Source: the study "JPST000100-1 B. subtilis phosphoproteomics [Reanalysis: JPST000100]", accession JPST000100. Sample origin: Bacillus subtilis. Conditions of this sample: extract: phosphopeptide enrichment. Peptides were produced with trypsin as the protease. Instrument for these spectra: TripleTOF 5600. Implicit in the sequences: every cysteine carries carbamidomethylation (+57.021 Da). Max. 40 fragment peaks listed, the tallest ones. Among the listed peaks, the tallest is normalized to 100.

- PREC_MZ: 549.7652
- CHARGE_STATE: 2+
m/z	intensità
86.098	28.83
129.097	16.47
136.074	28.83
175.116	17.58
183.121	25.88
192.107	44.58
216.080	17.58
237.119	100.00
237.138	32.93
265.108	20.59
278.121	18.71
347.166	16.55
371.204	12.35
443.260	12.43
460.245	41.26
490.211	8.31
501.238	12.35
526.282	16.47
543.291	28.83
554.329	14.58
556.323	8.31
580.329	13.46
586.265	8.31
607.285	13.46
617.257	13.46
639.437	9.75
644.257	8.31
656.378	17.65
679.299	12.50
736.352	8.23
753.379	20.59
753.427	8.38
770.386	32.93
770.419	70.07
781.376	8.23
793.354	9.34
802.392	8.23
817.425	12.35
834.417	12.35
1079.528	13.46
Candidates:
  TYNLM(+15.99)IGDR	firm, 99%
PTMs: oxidation on M5 | Chemical formula: C46H75N13O16S | Monoisotopic mass: 1097.5175 Da | Precursor error: -1.5 ppm | Explained intensity: 31% | Backbone bonds with an ion: 5 of 8 | Protein: Cell shape-determining protein MreB (mreB, Q01465) | Position in protein: 198-206 | Species: Bacillus subtilis | Precursor neutral mass: 1097.516 Da | Residues the ladder does not order: T1-Y2, N3-L4, G7-D8
Assignments: 175.116: y1+, 347.166: y3+, 460.245: y4+, 607.285: y5+, 834.417: y7+, 237.119: a2+, 86.098: immonium L/I, 136.074: immonium Y